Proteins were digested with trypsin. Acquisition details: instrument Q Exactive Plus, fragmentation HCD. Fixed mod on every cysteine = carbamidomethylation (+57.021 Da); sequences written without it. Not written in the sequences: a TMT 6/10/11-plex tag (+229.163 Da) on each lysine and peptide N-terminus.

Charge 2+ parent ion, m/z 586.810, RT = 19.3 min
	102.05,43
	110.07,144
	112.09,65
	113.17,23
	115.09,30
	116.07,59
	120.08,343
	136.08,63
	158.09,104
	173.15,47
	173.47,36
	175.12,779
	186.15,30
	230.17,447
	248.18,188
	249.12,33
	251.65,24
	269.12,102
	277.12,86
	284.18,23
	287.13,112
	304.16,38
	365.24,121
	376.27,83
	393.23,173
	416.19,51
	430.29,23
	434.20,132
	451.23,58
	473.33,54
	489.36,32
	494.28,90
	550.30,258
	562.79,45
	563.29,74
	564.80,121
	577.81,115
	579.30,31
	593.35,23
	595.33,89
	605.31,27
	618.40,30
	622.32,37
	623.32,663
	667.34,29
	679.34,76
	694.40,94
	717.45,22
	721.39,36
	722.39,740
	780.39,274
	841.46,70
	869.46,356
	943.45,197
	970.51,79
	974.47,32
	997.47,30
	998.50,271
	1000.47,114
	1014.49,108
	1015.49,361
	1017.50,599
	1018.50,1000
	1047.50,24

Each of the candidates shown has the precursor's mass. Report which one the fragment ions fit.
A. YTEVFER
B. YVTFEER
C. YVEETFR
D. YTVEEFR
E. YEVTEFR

The answer is A, YTEVFER. Matched b and y ions per candidate: 12 for A, 7 for B, 4 for C, 9 for D and 6 for E.

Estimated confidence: 99%
Explained peaks:
- y1, 175.12
- b4, 722.39
- b3, 623.32
- cleaved tag, 230.17
- b5, 869.46
- immonium F, 120.08
- y6, 780.39
- b6, 998.50
- y4, 550.30
- b1, 393.23
- y3-NH3, 434.20
- a1, 365.24
- prec-H2O^2+, 577.81
- y2-NH3, 287.13
- y1-NH3, 158.09
- a4, 694.40
- b2, 494.28
- a3, 595.33
- internal FE, 277.12
- a6, 970.51
- y5, 679.34
- a5, 841.46
- immonium R-NH3, 112.09
- immonium Y, 136.08
- y3, 451.23
- immonium E, 102.05
- y2, 304.16
- internal FE-CO, 249.12
- b3-H2O, 605.31